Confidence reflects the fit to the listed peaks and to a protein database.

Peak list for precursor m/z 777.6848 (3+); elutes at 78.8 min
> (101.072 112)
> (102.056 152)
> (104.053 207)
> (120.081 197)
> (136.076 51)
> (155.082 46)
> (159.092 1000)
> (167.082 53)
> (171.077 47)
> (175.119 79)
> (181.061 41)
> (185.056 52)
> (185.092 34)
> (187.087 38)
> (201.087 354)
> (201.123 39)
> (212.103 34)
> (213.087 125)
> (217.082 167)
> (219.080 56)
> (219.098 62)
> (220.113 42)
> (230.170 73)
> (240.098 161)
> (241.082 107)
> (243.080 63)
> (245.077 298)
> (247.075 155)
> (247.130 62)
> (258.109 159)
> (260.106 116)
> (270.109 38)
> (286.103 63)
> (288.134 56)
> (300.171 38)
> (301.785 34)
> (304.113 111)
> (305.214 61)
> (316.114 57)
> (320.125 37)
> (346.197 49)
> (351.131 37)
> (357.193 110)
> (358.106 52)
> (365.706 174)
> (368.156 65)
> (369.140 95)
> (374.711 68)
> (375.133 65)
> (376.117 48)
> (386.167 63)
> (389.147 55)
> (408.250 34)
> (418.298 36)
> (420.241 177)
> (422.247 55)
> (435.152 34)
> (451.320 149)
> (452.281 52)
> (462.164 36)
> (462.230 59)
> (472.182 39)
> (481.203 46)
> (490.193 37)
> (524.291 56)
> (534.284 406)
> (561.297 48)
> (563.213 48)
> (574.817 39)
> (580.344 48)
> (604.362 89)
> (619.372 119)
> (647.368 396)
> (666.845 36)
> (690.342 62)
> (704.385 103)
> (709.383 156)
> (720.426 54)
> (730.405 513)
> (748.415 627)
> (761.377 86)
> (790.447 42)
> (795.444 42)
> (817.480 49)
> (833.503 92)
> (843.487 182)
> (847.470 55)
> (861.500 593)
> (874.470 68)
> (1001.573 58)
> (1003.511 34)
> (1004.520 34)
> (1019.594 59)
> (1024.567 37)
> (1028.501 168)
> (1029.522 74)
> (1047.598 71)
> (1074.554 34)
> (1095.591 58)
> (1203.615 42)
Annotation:
- y2, 219.10
- b1, 420.24
- b2, 534.28
- b3, 647.37
- b4, 748.42
- b5, 861.50
- y2-18, 201.09
- y3-18, 316.11
- b4-18, 730.41
- b5-18, 843.49
- a3, 619.37
- a4, 720.43
- a5, 833.50
- internal DE-28, 217.08
- internal DM-28, 219.08
- internal QE-18, 240.10
- internal DE, 245.08
- internal DM, 247.08
- internal QE, 258.11
- internal MQ, 260.11
- internal TSD-18, 286.10
- internal WT, 288.13
- internal LW, 300.17
- internal TSD, 304.11
- internal MDE-18, 358.11
- internal QEQ-18, 368.16
- internal DMQ, 375.13
- internal MDE, 376.12
- internal QEQ, 386.17
- internal MQE, 389.15
- internal TSDM, 435.15
- internal SDMQ, 462.16
- internal WTSD, 490.19
- imm Q, 101.07
- imm E, 102.06
- imm M, 104.05
- imm W, 159.09
- cleaved tag, 305.21
Shortlist: {"[+304.2071]-DNLTLWTSDMQEQMDEA": 0.90}
Modified residues: a TMTpro tag on the N-terminus | Monoisotopic mass: 2330.0367 Da | Cleavages seen: 6 of 16 | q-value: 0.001 | Measured neutral mass: 2330.033 Da | Stretches of unproven order: W6-D15, E16-A17
Further peaks fit a co-eluting peptide: [+304.2071]-FQEFGDVEAEIAEVGTER/3 at m/z 777.39, with y1 175.12, y4 462.23, y5 561.30, b2 580.34, y6 690.34, b3 709.38, y7 761.38, y9 1003.51, b6 1028.50

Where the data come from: The sample comes from Arabidopsis thaliana. Sample conditions: material: seedlings; medium: MS solid medium. The digesting enzyme was trypsin. Spectra from Q Exactive HF, fragmentation method HCD.